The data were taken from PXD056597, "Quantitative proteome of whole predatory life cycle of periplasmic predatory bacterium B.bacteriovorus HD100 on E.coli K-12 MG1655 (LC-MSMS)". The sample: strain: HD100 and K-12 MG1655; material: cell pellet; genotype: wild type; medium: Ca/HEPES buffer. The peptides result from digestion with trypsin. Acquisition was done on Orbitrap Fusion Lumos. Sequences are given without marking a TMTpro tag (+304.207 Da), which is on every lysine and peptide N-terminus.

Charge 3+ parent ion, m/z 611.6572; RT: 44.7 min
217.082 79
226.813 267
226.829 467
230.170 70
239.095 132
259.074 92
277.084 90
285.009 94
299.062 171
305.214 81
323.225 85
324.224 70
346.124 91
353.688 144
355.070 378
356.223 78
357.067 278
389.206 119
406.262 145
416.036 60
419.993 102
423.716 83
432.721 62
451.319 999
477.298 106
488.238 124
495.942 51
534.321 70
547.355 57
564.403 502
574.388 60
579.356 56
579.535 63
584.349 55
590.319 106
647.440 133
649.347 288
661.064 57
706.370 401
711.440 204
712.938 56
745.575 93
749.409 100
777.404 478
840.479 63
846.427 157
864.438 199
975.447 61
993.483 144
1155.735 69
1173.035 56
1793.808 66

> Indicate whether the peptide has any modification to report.
Yes. What should be reported: oxidation on M10.

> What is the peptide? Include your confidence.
{"TAGDGASEEM[Oxidation]LK": "99%"}

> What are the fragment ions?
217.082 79 internal SE
226.813 267 none
226.829 467 none
230.170 70 none
239.095 132 none
259.074 92 internal EM[Oxidation]-H2O
277.084 90 internal EM[Oxidation]
285.009 94 none
299.062 171 none
305.214 81 cleaved tag
323.225 85 none
324.224 70 y3-CH4SO++
346.124 91 internal SEE
353.688 144 none
355.070 378 none
356.223 78 y3++
357.067 278 none
389.206 119 none
406.262 145 b1+
416.036 60 none
419.993 102 none
423.716 83 none
432.721 62 none
451.319 999 y1+
477.298 106 b2+
488.238 124 none
495.942 51 none
534.321 70 b3+
547.355 57 none
564.403 502 y2+
574.388 60 none
579.356 56 none
579.535 63 none
584.349 55 none
590.319 106 precursor-CH4SO+++
647.440 133 y3-CH4SO+
649.347 288 b4+
661.064 57 none
706.370 401 b5+
711.440 204 y3+
712.938 56 none
745.575 93 none
749.409 100 a6+
777.404 478 b6+
840.479 63 y4+
846.427 157 b7-H2O+
864.438 199 b7+
975.447 61 none
993.483 144 b8+
1155.735 69 none
1173.035 56 none
1793.808 66 none

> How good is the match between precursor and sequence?
+0.8 ppm, based on a calculated m/z of 611.6567.